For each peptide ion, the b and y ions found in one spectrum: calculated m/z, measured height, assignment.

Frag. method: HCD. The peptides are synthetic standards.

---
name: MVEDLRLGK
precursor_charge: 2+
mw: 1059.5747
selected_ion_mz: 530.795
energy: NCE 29
msms:
  - [929.541, 210, "y8"]
  - [914.476, 70, "b8"]
  - [830.473, 1000, "y7"]
  - [744.371, 50, "b6"]
  - [701.430, 220, "y6"]
  - [586.404, 230, "y5"]
  - [475.186, 60, "b4"]
  - [473.319, 190, "y4"]
  - [465.274, 200, "y8++"]
  - [415.740, 90, "y7++"]
  - [360.159, 20, "b3"]
  - [317.218, 60, "y3"]
  - [231.116, 320, "b2"]
  - [204.134, 30, "y2"]
  - [147.113, 70, "y1"]

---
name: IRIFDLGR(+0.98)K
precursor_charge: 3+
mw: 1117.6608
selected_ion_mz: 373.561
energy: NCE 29
msms:
  - [815.477, 40, "b7"]
  - [645.372, 1000, "b5"]
  - [589.330, 90, "y5"]
  - [530.345, 140, "b4"]
  - [474.303, 140, "y4"]
  - [383.277, 250, "b3"]
  - [361.219, 370, "y3"]
  - [323.190, 40, "b5++"]
  - [304.198, 20, "y2"]
  - [270.192, 320, "b2"]
  - [147.113, 280, "y1"]

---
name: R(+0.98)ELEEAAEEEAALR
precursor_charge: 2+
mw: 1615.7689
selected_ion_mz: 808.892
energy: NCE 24
msms:
  - [1459.691, 30, "y13"]
  - [1442.665, 10, "b13"]
  - [1330.649, 260, "y12"]
  - [1329.580, 10, "b12"]
  - [1258.543, 20, "b11"]
  - [1217.564, 340, "y11"]
  - [1187.506, 10, "b10"]
  - [1088.522, 480, "y10"]
  - [1058.464, 20, "b9"]
  - [959.479, 590, "y9"]
  - [929.421, 30, "b8"]
  - [888.442, 700, "y8"]
  - [817.405, 510, "y7"]
  - [800.378, 1000, "b7"]
  - [730.349, 60, "y13++"]
  - [729.341, 60, "b6"]
  - [688.362, 300, "y6"]
  - [665.828, 200, "y12++"]
  - [658.304, 80, "b5"]
  - [609.286, 30, "y11++"]
  - [559.320, 160, "y5"]
  - [544.765, 10, "y10++"]
  - [529.262, 120, "b4"]
  - [430.277, 150, "y4"]
  - [400.219, 160, "b3"]
  - [359.240, 170, "y3"]
  - [288.203, 130, "y2"]
  - [287.135, 240, "b2"]
  - [175.119, 140, "y1"]

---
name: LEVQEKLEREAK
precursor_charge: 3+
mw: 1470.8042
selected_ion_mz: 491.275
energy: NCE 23
msms:
  - [745.420, 10, "y6"]
  - [679.867, 420, "y11++"]
  - [663.357, 10, "b11++"]
  - [627.838, 120, "b10++"]
  - [615.346, 1000, "y10++"]
  - [565.812, 150, "y9++"]
  - [501.783, 40, "y8++"]
  - [485.266, 40, "b8++"]
  - [437.261, 30, "y7++"]
  - [342.202, 20, "b3"]
  - [243.134, 270, "b2"]
  - [218.150, 70, "y2"]
  - [147.113, 10, "y1"]